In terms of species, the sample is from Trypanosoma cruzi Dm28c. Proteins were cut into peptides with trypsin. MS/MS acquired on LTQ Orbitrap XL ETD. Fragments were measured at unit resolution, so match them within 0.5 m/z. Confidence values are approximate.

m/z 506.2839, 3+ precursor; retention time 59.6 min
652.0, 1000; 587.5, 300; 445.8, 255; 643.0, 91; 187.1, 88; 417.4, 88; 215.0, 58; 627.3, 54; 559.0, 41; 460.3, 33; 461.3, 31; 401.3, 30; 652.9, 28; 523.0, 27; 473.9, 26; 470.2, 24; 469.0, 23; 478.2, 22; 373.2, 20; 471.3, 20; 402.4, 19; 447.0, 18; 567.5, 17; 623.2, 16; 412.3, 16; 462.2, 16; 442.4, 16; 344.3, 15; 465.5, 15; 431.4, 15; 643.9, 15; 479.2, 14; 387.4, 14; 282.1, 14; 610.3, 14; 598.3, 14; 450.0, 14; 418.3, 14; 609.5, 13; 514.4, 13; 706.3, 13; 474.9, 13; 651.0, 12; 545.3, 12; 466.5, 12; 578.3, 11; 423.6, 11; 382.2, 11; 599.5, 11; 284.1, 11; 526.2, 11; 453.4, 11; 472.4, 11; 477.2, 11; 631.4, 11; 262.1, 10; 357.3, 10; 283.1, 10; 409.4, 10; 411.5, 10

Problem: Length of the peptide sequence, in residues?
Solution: It contains 14 residues.

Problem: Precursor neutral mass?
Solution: Take the m/z, subtract 1.00728, multiply what remains by 3, and you get 1515.830 Da.

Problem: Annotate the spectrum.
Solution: 187.1 -> a2 or y3^2, 215.0 -> b2, 401.3 -> b4, 417.4 -> y7^2, 445.8 -> y8^2, 559.0 -> y10^2, 587.5 -> y11^2, 627.3 -> b6, 643.0 -> y12-18^2, 652.0 -> y12^2

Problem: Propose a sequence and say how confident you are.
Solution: DVEGILGPLHLPEK
Assignment confidence: 0.99

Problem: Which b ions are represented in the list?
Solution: b2, b4 and b6.

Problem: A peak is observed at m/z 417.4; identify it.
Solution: m/z 417.4 is y7^2: the last 7 residues (PLHLPEK), charge 2+.